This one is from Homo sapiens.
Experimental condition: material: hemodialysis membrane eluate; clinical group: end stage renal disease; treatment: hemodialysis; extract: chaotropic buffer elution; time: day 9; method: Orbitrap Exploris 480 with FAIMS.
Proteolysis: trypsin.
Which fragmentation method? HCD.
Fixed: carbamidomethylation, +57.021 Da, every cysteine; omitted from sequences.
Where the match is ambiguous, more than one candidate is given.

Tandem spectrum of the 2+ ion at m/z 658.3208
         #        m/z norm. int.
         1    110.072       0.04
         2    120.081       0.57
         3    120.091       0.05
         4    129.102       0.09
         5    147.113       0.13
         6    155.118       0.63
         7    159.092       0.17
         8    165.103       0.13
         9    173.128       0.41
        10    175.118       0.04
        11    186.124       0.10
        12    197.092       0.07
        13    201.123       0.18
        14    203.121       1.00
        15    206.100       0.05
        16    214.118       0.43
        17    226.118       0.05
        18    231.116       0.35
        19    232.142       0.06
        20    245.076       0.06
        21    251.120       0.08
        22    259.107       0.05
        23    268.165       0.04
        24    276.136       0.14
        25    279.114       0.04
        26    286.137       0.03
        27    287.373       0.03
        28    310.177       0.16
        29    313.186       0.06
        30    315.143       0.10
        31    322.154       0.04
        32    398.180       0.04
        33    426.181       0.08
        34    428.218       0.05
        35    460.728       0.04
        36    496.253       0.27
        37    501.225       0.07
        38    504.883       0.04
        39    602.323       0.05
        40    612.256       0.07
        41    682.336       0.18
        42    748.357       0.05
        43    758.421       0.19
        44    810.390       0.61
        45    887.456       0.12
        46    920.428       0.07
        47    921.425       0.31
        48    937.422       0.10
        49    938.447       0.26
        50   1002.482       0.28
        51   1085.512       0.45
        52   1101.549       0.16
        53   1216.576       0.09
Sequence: VMFQGAWWYK
Estimated probability: 99%
Calculated monoisotopic mass: 1314.6219 Da
Bond coverage: 8 of 9
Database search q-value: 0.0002
Protein: Ficolin-2 (FCN2, Q15485)
Location: 259-268
Precursor neutral mass: 1314.627 Da
Peptide ends: one end was not made by the enzyme
Order not shown by the fragments: G5-A6
Fragment annotation: a2 at 203.121, y6 at 810.390, Imm-F at 120.081, y8 at 1085.512, b2 at 231.116, y7-NH3 at 921.425, y3 at 496.253, y7 at 938.447, y4 at 682.336, Imm-W at 159.092, y2 at 310.177, internal FQ at 276.136, y1 at 147.113, internal GAW at 315.143, y9 at 1216.576, y1-H2O at 129.102, internal MF-CO at 251.120, internal GAWW at 501.225, internal MF at 279.114